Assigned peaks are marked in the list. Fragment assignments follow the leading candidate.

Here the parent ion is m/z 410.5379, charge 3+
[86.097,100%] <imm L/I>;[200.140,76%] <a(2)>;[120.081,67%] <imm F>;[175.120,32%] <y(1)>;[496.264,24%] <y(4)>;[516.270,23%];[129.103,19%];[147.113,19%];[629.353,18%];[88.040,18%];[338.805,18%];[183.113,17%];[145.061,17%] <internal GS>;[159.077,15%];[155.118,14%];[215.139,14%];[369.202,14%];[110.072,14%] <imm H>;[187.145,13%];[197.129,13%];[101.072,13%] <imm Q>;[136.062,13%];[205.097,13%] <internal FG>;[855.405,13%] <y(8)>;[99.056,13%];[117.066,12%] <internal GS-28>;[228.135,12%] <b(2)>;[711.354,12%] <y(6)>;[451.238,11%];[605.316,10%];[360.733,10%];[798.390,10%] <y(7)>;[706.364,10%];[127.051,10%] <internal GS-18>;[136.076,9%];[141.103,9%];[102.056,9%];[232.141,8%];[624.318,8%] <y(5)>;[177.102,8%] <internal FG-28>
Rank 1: NIFGSSQSPHR
P(correct): 0.99
Modifications: none
Monoisotopic mass: 1228.5949 Da
Precursor error: -2.4 ppm
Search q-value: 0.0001
Protein match: Ras-related protein Rab-44 (RAB44, Q7Z6P3)
Location: 108-118
Observed mass: 1228.592 Da

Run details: Species sampled: Homo sapiens. Conditions of this sample: time: 3 h; method: label-free. The digesting enzyme was trypsin. The data were collected using HCD fragmentation.